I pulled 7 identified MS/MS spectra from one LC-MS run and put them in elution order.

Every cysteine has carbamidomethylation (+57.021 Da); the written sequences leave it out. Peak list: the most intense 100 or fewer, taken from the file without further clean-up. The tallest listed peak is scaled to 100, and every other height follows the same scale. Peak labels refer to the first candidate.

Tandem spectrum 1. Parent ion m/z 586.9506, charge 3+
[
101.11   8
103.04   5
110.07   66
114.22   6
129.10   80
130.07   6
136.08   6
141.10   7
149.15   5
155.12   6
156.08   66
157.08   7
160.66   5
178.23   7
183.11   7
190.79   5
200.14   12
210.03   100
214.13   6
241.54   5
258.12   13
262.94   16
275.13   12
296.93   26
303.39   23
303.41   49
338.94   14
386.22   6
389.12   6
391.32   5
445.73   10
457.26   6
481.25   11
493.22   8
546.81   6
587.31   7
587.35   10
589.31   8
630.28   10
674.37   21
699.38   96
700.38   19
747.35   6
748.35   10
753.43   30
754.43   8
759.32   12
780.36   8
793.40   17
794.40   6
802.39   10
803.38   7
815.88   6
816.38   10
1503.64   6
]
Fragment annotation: 101.11 [a1] | 110.07 [imm. H] | 156.08 [y1] | 157.08 [y1 isotope] | 183.11 [b2-17] | 200.14 [b2] | 275.13 [y2-18] | 386.22 [b3] | 457.26 [b4] | 493.22 [y4] | 630.28 [y5] | 759.32 [y6] | 780.36 [y13(2+)] | 802.39 [b14(2+)] | 815.88 [y14(2+)] | 816.38 [y14(2+) isotope]
Sequences that fit: {"KAWAESQAKEHAEHH": "secure, 99%"}
Bonds covered: 8 of 14
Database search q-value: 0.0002
Taxon: Drosophila melanogaster
Neutral mass: 1757.830 Da
Residues the ladder does not order: E5-K9, A12-H14

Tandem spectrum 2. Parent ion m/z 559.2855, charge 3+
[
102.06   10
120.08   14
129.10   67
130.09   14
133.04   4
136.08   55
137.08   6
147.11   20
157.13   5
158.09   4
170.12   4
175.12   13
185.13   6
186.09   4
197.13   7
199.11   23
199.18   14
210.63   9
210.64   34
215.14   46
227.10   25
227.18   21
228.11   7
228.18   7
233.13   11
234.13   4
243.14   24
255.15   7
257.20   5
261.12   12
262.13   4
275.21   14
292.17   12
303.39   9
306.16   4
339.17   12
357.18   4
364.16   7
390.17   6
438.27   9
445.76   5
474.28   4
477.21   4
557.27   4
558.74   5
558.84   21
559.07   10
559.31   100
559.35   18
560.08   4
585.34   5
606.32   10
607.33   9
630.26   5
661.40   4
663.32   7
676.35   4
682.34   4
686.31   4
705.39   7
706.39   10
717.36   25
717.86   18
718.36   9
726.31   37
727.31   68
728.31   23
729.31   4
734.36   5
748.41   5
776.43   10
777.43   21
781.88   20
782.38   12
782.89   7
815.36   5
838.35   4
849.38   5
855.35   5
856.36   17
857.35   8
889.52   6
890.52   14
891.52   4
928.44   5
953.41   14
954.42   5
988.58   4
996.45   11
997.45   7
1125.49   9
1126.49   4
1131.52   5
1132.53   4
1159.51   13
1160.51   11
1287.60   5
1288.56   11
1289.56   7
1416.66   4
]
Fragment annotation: 102.06 [imm. E] | 120.08 [imm. F] | 129.10 [y1-18] | 130.09 [y1-17] | 136.08 [imm. Y] | 137.08 [imm. Y isotope] | 147.11 [y1] | 215.14 [a2] | 243.14 [b2] | 257.20 [y2-18] | 275.21 [y2] | 438.27 [y3] | 585.34 [y4] | 717.36 [y11(2+)] | 717.86 [y11(2+) isotope] | 718.36 [y11(2+) 2nd isotope] | 748.41 [y5] | 781.88 [y12(2+)] | 782.38 [y12(2+) isotope] | 782.89 [y12(2+) 2nd isotope] | 928.44 [b8]
Sequences that fit: {"LEAAREEEYFYKK": "secure, 99%"}
Bonds covered: 7 of 12
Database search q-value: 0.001
Neutral mass: 1674.835 Da
Residues the ladder does not order: A3-E8

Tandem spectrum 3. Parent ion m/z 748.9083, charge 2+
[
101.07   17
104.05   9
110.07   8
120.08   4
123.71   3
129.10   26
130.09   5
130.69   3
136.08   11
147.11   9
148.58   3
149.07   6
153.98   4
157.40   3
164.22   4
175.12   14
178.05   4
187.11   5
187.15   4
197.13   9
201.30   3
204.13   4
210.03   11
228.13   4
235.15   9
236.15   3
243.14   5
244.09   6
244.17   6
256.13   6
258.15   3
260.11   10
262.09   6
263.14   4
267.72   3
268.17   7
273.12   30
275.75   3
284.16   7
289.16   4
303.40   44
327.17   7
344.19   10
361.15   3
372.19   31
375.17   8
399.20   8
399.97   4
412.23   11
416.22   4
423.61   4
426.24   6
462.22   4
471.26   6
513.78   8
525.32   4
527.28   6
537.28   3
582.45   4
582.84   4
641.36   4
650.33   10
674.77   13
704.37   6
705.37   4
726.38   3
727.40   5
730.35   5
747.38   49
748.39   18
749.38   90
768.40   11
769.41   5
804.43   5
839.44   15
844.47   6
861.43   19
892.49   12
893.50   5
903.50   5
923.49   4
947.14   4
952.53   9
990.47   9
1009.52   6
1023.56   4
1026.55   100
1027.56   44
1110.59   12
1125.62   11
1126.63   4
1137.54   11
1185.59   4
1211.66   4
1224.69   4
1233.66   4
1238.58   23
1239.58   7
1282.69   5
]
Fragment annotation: 101.07 [imm. Q] | 110.07 [imm. H] | 129.10 [y1-18] | 130.09 [y1-17] | 147.11 [y1] | 187.15 [a2] | 197.13 [b2-18] | 258.15 [y2-17] | 268.17 [b3-18] | 412.23 [y3] | 525.32 [y4] | 527.28 [b6-18] | 768.40 [y7] | 769.41 [y7 isotope] | 839.44 [y8] | 952.53 [y9] | 1023.56 [y10] | 1110.59 [y11] | 1282.69 [y13]
Sequences that fit: {"ITATSALAGDAIHQK": "secure, 99%"}
Bonds covered: 9 of 14
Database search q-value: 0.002
Neutral mass: 1495.802 Da
Residues the ladder does not order: I1-T2, A3-T4, G9-A11, H13-Q14
Apparently also in the isolation window: MQTFENPPTYNR [z=2] - 175.12 [y1] | 260.11 [b2] | 289.16 [y2] | 361.15 [b3] | 650.33 [y5] | 747.38 [y6] | 861.43 [y7] | 990.47 [y8] | 1137.54 [y9] | 1238.58 [y10]

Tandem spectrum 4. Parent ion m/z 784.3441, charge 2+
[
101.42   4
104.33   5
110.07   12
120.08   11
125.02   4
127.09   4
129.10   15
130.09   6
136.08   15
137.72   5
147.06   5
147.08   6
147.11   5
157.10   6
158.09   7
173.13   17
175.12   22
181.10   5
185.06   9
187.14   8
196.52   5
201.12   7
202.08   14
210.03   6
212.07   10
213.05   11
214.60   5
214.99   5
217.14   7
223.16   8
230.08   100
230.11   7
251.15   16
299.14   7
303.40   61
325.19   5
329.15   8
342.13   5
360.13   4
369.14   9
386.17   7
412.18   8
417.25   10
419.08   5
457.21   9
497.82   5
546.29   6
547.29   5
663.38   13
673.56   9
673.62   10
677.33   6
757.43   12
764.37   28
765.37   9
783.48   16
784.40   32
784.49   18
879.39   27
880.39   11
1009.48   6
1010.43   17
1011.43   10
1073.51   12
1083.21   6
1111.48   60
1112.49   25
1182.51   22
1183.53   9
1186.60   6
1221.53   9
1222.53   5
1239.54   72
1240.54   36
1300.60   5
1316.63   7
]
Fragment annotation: 129.10 [internal VG-28] | 157.10 [internal VG] | 158.09 [y1-17] | 175.12 [y1] | 202.08 [a2] | 212.07 [b2-18] | 213.05 [b2-17] | 230.08 [b2] | 230.11 [internal GAT] | 329.15 [b3] | 369.14 [b4-17] | 386.17 [b4] | 417.25 [y3] | 457.21 [b5] | 546.29 [y4] | 677.33 [y5] | 764.37 [y6] | 765.37 [y6 isotope] | 879.39 [y7] | 880.39 [y7 isotope] | 1010.43 [y8] | 1011.43 [y8 isotope] | 1111.48 [y9] | 1112.49 [y9 isotope] | 1182.51 [y10] | 1183.53 [y10 isotope] | 1221.53 [y11-18] | 1222.53 [y11-18 isotope] | 1239.54 [y11] | 1240.54 [y11 isotope]
Sequences that fit: {"DNVGATMDSMELER": "secure, 99%"}
Bonds covered: 11 of 13
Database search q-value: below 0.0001
Taxon: Drosophila melanogaster
Neutral mass: 1566.674 Da
Residues the ladder does not order: D1-N2, L12-E13

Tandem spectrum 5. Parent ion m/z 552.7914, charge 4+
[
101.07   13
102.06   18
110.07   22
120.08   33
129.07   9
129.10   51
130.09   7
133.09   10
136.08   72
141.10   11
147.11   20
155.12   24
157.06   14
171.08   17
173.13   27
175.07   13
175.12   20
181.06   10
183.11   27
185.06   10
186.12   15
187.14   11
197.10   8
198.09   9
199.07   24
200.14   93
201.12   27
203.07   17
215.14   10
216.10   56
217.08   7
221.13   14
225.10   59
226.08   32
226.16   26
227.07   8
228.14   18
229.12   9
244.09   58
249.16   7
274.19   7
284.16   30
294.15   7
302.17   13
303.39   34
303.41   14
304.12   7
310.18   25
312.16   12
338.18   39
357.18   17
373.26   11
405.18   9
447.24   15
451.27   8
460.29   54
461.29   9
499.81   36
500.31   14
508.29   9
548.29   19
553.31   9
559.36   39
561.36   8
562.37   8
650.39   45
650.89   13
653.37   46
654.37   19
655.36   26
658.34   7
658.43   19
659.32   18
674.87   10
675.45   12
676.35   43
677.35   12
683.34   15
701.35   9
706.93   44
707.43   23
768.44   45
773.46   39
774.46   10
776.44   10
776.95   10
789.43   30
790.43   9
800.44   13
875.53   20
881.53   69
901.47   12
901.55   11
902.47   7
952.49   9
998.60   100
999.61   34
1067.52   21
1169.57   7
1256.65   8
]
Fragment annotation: 101.07 [imm. Q] | 110.07 [imm. H] | 129.10 [y1-18] | 130.09 [y1-17] | 136.08 [imm. Y] | 147.11 [y1] | 200.14 [a2] | 228.14 [b2] | 310.18 [y2] | 338.18 [b3-18] | 447.24 [y3] | 548.29 [y4] | 658.34 [y5-18] | 659.32 [y5-17] | 676.35 [y5] | 677.35 [y5 isotope] | 789.43 [y6] | 790.43 [y6 isotope] | 952.49 [y7] | 1067.52 [y8] | 1256.65 [b12]
Sequences that fit: {"NIQSIGKADLTDYIQTHYK": "secure, 99%"}
Bonds covered: 9 of 18
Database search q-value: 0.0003
Taxon: Drosophila melanogaster
Neutral mass: 2207.136 Da
Residues the ladder does not order: N1-I2, Q3-T11
Apparently also in the isolation window: NELSTLPKDVVSVVR [z=3] - 175.12 [y1] | 244.09 [b2] | 274.19 [y2] | 357.18 [b3] | 373.26 [y3] | 460.29 [y4] | 559.36 [y5] | 658.43 [y6] | 773.46 [y7] | 901.55 [y8] | 998.60 [y9]

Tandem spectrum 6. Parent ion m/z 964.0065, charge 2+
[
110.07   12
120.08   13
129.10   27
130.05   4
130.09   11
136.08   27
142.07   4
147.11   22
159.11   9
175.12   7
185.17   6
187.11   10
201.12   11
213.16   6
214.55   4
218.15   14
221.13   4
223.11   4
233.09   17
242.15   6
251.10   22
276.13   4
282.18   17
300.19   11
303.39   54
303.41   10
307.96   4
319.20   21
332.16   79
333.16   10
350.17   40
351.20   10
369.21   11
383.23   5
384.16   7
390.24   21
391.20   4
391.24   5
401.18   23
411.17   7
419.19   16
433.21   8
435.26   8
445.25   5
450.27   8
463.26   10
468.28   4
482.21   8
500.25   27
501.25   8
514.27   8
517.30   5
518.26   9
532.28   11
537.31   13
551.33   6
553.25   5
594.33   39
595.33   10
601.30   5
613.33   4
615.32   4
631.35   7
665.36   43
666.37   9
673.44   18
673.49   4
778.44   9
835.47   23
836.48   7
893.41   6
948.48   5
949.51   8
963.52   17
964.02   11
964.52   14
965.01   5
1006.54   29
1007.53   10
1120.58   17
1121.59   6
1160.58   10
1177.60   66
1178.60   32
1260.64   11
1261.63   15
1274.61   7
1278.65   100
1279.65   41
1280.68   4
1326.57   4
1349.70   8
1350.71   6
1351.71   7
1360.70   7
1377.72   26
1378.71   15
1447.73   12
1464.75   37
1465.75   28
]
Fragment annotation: 120.08 [imm. F] | 129.10 [y1-18] | 130.09 [y1-17] | 136.08 [imm. Y] | 147.11 [y1] | 159.11 [internal SV-28] | 185.17 [internal VL-28] | 187.11 [internal SV] | 201.12 [y2-17] | 213.16 [internal VL] | 218.15 [y2] | 223.11 [a2] | 233.09 [b2-18] | 242.15 [internal GLA] | 251.10 [b2] | 276.13 [internal AGF] | 282.18 [internal SVL-18] | 300.19 [internal SVL] | 319.20 [y3] | 332.16 [b3-18] | 333.16 [b3-18 isotope] | 350.17 [b3] | 390.24 [y4] | 391.20 [internal FATA] | 391.24 [y4 isotope] | 435.26 [a4] | 445.25 [b4-18] | 463.26 [b4] | 532.28 [b5-18] | 537.31 [y5] | 594.33 [y6] | 595.33 [y6 isotope] | 631.35 [b6-18] | 665.36 [y7] | 666.37 [y7 isotope] | 778.44 [y8] | 835.47 [y9] | 836.48 [y9 isotope] | 949.51 [y10] | 1006.54 [y11] | 1007.53 [y11 isotope] | 1120.58 [y12] | 1121.59 [y12 isotope] | 1160.58 [y13-17] | 1177.60 [y13] | 1178.60 [y13 isotope] | 1260.64 [y14-18] | 1261.63 [y14-17] | 1278.65 [y14] | 1279.65 [y14 isotope] | 1360.70 [y15-17] | 1377.72 [y15] | 1378.71 [y15 isotope] | 1447.73 [y16-17] | 1464.75 [y16] | 1465.75 [y16 isotope]
Sequences that fit: {"YSVLSVTGNGNGLAGFATAK": "secure, 99%"}
Bonds covered: 18 of 19
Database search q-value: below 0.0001
Taxon: Drosophila melanogaster
Neutral mass: 1925.998 Da
Residues the ladder does not order: Y1-S2

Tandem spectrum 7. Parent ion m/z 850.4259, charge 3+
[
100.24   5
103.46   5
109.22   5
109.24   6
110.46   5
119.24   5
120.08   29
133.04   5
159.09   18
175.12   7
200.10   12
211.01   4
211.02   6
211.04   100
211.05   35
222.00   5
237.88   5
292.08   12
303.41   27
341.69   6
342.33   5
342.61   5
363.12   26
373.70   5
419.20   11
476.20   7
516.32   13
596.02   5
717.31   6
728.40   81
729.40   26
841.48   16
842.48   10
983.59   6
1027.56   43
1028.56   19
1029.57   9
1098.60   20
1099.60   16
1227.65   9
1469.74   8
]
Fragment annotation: 120.08 [imm. F] | 159.09 [imm. W] | 175.12 [y1] | 200.10 [internal AQ] | 292.08 [b2] | 363.12 [b3] | 419.20 [internal FVGD] | 476.20 [b4] | 516.32 [y4] | 717.31 [b7-18] | 728.40 [y6] | 729.40 [y6 isotope] | 841.48 [y7] | 842.48 [y7 isotope] | 1027.56 [y8] | 1028.56 [y8 isotope] | 1029.57 [y8 2nd isotope] | 1098.60 [y9] | 1099.60 [y9 isotope] | 1469.74 [y13]
Sequences that fit: {"CMALSTAVFVGDAQAWIPDLVER": "probable, 90%"}
Bonds covered: 10 of 22
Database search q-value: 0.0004
Neutral mass: 2548.256 Da
Residues the ladder does not order: C1-M2, S5-V10, G11-Q14, P18-D19, L20-E22

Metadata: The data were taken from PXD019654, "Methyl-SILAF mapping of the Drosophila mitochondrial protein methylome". Sampled organism(s): Drosophila melanogaster. The protease used was trypsin. The peptide ions were fragmented by HCD.